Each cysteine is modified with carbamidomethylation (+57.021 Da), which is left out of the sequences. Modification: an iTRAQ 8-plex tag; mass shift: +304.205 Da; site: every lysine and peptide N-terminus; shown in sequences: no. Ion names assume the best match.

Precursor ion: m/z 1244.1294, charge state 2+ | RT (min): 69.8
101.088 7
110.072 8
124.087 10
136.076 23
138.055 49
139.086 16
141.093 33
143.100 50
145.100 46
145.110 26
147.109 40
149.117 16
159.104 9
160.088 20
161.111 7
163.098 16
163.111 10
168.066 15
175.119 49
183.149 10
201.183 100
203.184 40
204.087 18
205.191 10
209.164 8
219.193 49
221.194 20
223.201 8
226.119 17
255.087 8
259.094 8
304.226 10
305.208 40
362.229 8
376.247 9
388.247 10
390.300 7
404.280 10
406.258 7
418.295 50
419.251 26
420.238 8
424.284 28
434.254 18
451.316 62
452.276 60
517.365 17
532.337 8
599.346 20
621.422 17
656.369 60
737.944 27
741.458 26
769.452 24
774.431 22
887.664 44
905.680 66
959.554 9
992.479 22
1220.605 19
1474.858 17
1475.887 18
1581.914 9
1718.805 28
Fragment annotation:
175.119	y1 +R
992.479	y8
1220.605	y10 +LD
1718.805	y15
452.276	b1 +F
599.346	b2 +F
656.369	b3 +G
769.452	b4 +L
424.284	a1
741.458	a4
First choice: FFGLPQTGDLDQNTIETMR
Match confidence: 90%
Other possibilities: nothing close
Calculated mass: 2486.2418 Da; Matched intensity: 22%; Bonds covered: 7 of 18; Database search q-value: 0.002; Order not shown by the fragments: P5-D9, L10-D11, Q12-M18

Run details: In terms of species, the sample is from Homo sapiens. Experimental condition: material: uterosacral ligament connective tissue. Proteolysis: trypsin. The measurements were made on Q Exactive.